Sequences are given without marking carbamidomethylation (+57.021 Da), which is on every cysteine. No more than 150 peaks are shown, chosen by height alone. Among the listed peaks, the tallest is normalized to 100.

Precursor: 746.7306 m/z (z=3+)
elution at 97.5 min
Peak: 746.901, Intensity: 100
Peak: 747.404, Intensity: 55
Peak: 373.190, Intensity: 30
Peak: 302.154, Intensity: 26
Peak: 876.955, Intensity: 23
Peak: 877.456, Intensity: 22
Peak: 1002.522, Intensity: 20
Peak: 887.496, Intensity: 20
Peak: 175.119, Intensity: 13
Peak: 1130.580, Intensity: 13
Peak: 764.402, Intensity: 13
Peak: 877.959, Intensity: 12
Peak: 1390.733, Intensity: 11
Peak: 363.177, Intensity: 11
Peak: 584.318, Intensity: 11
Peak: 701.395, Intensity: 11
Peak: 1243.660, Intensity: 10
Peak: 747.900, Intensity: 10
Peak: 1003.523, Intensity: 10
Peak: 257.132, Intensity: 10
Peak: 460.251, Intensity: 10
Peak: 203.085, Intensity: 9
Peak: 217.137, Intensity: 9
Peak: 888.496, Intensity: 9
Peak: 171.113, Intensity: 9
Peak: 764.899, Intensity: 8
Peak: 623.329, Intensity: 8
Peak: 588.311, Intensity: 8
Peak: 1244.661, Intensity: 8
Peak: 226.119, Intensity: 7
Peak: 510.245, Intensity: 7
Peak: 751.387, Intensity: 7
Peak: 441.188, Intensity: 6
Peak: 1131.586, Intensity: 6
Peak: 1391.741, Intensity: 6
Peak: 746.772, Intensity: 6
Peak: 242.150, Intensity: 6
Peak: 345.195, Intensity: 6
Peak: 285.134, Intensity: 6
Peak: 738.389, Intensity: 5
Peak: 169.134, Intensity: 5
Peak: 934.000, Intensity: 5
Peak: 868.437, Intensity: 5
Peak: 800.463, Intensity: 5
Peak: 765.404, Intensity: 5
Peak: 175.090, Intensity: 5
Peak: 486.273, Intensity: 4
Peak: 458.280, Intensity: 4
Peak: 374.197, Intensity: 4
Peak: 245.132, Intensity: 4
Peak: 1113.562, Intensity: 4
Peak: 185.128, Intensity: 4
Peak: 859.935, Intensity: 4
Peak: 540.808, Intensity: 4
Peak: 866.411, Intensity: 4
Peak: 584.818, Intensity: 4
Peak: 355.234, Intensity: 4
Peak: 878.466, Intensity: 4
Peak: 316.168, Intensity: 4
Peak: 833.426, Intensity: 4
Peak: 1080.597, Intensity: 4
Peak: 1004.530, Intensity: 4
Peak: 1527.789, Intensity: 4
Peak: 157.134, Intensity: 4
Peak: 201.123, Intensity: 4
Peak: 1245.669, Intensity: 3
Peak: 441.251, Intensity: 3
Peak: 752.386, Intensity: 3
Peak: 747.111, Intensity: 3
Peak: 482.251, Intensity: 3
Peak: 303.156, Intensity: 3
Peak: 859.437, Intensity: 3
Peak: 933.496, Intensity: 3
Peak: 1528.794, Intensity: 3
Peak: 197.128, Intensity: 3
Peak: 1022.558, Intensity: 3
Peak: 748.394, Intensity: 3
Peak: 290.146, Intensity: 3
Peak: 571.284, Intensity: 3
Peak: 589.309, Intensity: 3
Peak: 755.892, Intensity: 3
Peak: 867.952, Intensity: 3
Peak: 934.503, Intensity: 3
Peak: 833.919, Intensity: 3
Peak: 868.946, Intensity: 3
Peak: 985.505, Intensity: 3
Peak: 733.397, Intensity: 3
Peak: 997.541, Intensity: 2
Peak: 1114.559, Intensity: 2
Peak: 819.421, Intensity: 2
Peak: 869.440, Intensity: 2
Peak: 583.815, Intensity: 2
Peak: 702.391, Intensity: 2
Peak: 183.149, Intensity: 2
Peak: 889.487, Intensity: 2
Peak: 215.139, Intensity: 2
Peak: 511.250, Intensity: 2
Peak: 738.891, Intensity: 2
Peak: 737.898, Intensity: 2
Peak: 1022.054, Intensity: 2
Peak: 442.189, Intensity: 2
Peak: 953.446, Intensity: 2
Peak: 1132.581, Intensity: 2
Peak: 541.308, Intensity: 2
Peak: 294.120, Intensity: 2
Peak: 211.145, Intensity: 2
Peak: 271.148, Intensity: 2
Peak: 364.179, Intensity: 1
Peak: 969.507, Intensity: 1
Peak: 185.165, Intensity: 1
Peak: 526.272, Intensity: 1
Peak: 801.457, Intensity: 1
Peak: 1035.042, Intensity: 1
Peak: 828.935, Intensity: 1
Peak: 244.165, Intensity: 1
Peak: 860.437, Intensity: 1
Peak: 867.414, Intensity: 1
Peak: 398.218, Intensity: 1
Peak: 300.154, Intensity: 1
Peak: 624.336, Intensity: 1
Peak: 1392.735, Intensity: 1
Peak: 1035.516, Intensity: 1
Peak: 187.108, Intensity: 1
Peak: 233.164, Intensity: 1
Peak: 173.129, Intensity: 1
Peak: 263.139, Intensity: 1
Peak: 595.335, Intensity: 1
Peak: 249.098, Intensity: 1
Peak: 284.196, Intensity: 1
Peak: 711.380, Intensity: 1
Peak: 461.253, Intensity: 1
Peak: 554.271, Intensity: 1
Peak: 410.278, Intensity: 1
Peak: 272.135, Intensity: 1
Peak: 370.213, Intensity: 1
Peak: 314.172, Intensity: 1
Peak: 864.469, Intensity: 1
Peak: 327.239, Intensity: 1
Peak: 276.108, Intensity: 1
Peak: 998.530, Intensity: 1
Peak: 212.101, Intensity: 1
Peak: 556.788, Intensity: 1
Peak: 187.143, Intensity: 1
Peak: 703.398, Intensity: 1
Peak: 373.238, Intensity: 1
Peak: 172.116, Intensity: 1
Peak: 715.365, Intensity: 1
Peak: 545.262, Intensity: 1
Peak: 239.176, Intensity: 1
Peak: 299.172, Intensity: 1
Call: GLMAIPQHFLQDSVLQGLDR
P(correct): 99%
PTMs: none
Calculated monoisotopic mass: 2237.1627 Da
Explained intensity: 60%
Bond coverage: 16 of 19
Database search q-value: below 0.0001
Species: Myxococcus xanthus
Residues the ladder does not order: G1-L2, P6-Q7, G17-L18
Marked peaks: internal AI-28 157.13 | b_2 171.11 | b_2 isotope 172.12 | internal MA-28 175.09 | y_1 175.12 | internal IP-28 183.15 | internal AI 185.13 | internal SV 187.11 | internal MA 203.09 | internal IP 211.15 | internal LM-28 217.14 | internal PQ 226.12 | internal LQ 242.15 | internal LM 245.13 | y_2-18 272.14 | internal HF 285.13 | y_2 290.15 | internal LQG 299.17 | b_3 302.15 | b_3 isotope 303.16 | internal LMA 316.17 | a_4 345.20 | internal PQH 363.18 | internal PQH isotope 364.18 | b_4 373.19 | b_4 isotope 374.20 | internal HFL 398.22 | a_5 458.28 | y_4 460.25 | y_4 isotope 461.25 | b_5 486.27 | internal PQHF 510.25 | internal PQHF isotope 511.25 | y_10-18^2+ 556.79 | y_5-17 571.28 | y_5 588.31 | y_5 isotope 589.31 | internal PQHFL 623.33 | internal PQHFL isotope 624.34 | y_6 701.40 | b_7 711.38 | internal PQHFLQ 751.39 | internal PQHFLQ isotope 752.39 | y_13-17^2+ 755.89 | y_13^2+ 764.40 | y_13^2+ isotope 764.90 | y_13^2+ 2nd isotope 765.40 | y_7 800.46 | y_14-18^2+ 819.42 | y_15-18^2+ 867.95 | y_15-17^2+ 868.44 | y_15-17^2+ isotope 868.95 | y_15-17^2+ 2nd isotope 869.44 | y_15^2+ 876.96 | y_15^2+ isotope 877.46 | y_15^2+ 2nd isotope 877.96 | y_15^2+ 3rd isotope 878.47 | y_8 887.50 | y_8 isotope 888.50 | y_16^2+ 933.50 | y_16^2+ isotope 934.00 | y_16^2+ 2nd isotope 934.50 | y_9 1002.52 | y_9 isotope 1003.52 | y_9 2nd isotope 1004.53 | y_10-17 1113.56 | y_10-17 isotope 1114.56 | y_10 1130.58 | y_10 isotope 1131.59 | y_10 2nd isotope 1132.58 | y_11 1243.66 | y_11 isotope 1244.66 | y_11 2nd isotope 1245.67 | y_12 1390.73 | y_12 isotope 1391.74 | y_12 2nd isotope 1392.74 | y_13 1527.79 | y_13 isotope 1528.79

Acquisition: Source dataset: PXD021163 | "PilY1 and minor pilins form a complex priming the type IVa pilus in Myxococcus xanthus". Sample origin: Myxococcus xanthus DK 1622. Sample conditions: strain: DK1622 derivative. Enzyme used for proteolysis: trypsin. These spectra were measured on Q Exactive.